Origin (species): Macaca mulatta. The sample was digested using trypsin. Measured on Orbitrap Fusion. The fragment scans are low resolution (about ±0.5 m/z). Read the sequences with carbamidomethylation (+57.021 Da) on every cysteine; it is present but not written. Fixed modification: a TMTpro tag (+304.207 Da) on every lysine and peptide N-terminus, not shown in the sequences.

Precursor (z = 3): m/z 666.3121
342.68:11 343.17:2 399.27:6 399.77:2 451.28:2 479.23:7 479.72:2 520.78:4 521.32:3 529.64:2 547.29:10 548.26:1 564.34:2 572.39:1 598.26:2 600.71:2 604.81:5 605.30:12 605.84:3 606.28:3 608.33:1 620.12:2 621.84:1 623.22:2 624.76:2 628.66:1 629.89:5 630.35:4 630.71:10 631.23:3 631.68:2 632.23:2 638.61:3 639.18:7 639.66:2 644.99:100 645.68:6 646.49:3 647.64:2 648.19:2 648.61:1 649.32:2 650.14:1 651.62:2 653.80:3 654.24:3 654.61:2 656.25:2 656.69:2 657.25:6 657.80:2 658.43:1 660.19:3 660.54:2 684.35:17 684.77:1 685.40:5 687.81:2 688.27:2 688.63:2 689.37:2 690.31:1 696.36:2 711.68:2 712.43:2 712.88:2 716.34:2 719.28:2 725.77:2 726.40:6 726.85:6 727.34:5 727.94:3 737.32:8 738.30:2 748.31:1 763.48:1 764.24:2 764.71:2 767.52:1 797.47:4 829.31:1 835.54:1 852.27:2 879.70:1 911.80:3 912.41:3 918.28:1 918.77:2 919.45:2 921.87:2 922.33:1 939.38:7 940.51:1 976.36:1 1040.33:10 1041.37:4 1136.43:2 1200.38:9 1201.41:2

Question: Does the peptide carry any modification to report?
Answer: Yes. To be listed: oxidation on M11.

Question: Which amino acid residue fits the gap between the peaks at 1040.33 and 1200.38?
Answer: The peaks are 160.05 apart, matching cysteine (C) with carbamidomethylation with residue mass 160.03.

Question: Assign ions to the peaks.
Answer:
623.22,y4
737.32,y5
1040.33,y8
1200.38,y9
657.25,y10²⁺
547.29,b2
684.35,b3
342.68,b3²⁺
797.47,b4
399.27,b4²⁺
479.23,b5²⁺
630.71,b8²⁺
911.80,b12²⁺
605.30,y4-H2O
548.26,b2 M+1
738.30,y5 M+1
1041.37,y8 M+1
1201.41,y9 M+1

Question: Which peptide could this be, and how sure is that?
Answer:
#1 IEHICTSDNWM[Oxidation]DR (99%)

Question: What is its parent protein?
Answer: Epididymal protein 3B (EDDM3B, F7G6N7), residues 76 to 88 (other genes whose proteins hold it: 1).